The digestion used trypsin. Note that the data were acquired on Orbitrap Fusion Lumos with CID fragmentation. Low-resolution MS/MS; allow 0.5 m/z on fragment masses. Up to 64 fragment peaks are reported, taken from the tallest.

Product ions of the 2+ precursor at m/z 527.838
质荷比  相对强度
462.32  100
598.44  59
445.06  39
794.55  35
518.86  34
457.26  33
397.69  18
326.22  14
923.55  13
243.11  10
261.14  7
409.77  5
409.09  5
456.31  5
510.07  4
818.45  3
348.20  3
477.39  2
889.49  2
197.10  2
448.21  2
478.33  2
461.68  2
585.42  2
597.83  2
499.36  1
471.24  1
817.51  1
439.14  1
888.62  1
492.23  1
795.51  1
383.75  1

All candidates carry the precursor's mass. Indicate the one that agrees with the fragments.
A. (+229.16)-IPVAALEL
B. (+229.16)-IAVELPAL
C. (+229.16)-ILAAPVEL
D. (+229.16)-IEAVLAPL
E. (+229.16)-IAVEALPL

The answer is C. Matched fragment ions of the b and y series: 4 for A, 1 for B, 6 for C, 1 for D and 1 for E.

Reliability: very high, 99%
Peak labels:
598.44	b4
794.55	b6
518.86	prec-H2O++
457.26	y4
923.55	b7
243.11	y2-H2O
261.14	y2
456.31	b2
499.36	a3
795.51	b6 isotope